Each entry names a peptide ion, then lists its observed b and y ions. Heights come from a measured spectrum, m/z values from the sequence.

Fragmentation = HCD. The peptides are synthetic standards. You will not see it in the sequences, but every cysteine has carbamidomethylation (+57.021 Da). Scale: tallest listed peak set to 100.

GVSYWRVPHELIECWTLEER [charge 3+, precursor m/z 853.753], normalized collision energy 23
157.097	3	b2+
175.119	7	y1+
244.129	3	b3+
304.162	18	y2+
433.204	11	y3+
541.780	13	b9++
546.288	7	y4+
606.301	70	b10++
647.336	16	y5+
662.844	100	b11++
719.385	90	b12++
739.353	5	y11++
749.373	30	b6+
783.907	63	b13++
833.415	30	y6+
848.441	69	b7+
856.409	39	y13++
863.922	29	b14++
956.962	15	b15++
983.994	6	y15++
993.446	41	y7+
1007.486	7	b16++
1064.028	5	b17++
1077.033	12	y16++
1082.553	6	b9+
1122.488	68	y8+
1128.549	15	b18++
1193.070	15	b19++
1202.081	17	y18++
1235.573	32	y9+
1348.657	15	y10+

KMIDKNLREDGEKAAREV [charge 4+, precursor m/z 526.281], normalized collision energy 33
118.086	39	y1+
260.143	3	b2+
273.156	5	y5++
337.203	14	y6++
403.230	4	y3+
430.235	36	y8++
474.267	29	y4+
477.242	5	b12+++
487.749	6	y9++
488.254	13	b4+
496.258	3	y13+++
519.940	13	b13+++
538.957	35	y14+++
545.304	67	y5+
577.299	25	y15+++
614.994	62	y16+++
622.327	17	b10++
630.321	8	y11++
650.838	4	b11++
658.674	100	y17+++
673.399	9	y6+
686.863	6	y12++
715.359	28	b12++
743.884	11	y13++
779.406	6	b13++
807.932	11	y14++
865.445	34	y15++
921.987	4	y16++

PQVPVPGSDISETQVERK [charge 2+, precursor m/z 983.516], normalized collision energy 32
226.119	100	b2+
303.214	2	y2+
325.187	72	b3+
422.240	9	b4+
432.257	1	y3+
521.308	14	b5+
531.325	1	y4+
723.365	31	y13++
760.431	5	y6+
821.426	10	y15++
870.960	8	y16++
976.506	2	y8+
1089.590	6	y9+
1348.670	1	y12+
1445.723	26	y13+
1641.844	15	y15+

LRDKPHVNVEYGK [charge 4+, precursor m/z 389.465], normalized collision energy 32
147.113	31	y1+
184.102	4	y3++
204.134	80	y2+
270.192	3	b2+
320.851	8	b8+++
367.198	77	y3+
374.217	55	b6++
385.219	13	b3+
423.751	31	b7++
480.772	100	b8++
496.240	18	y4+
513.314	5	b4+
530.307	51	b9++
594.828	7	b10++
747.426	2	b6+

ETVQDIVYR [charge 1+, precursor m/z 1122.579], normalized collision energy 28
175.119	24	y1+
330.166	2	b3+
338.182	4	y2+
437.251	9	y3+
458.225	3	b4+
550.335	100	y4+
573.251	18	b5+
665.362	7	y5+
686.336	15	b6+
785.404	9	b7+
793.420	2	y6+
892.489	2	y7+
993.536	23	y8+